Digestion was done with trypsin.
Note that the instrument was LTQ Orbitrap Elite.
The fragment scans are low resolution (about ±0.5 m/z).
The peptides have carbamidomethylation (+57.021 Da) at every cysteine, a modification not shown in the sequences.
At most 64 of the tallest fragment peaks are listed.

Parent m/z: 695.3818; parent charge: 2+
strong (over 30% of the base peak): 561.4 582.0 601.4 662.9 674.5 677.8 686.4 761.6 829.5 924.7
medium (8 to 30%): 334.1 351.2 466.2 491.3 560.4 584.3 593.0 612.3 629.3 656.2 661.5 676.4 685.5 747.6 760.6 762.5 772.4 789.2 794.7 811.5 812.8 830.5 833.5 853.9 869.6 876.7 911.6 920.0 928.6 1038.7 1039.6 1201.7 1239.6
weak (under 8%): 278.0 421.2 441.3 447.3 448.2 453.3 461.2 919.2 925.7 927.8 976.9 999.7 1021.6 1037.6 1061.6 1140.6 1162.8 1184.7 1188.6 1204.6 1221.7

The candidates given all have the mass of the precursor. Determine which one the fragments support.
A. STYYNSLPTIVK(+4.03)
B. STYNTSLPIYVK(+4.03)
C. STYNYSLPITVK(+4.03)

Select C (STYNYSLPITVK(+4.03)). The b and y ions that match come to 10 for A, 7 for B and 13 for C.

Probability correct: 99%
Annotation: 351.2 = y3, 561.4 = y5, 674.5 = y6, 761.6 = y7, 924.7 = y8, 1038.7 = y9, 1201.7 = y10, 601.4 = y10^2, 466.2 = b4, 629.3 = b5, 829.5 = b7, 1140.6 = b10, 1239.6 = b11, 447.3 = y4-NH3, 1184.7 = y10-NH3, 334.1 = b3-H2O, 448.2 = b4-H2O, 612.3 = b5-NH3, 811.5 = b7-H2O, 1221.7 = b11-H2O, 686.4 = p-H2O^2, 762.5 = y7 isotope, 830.5 = b7 isotope, 925.7 = y8 isotope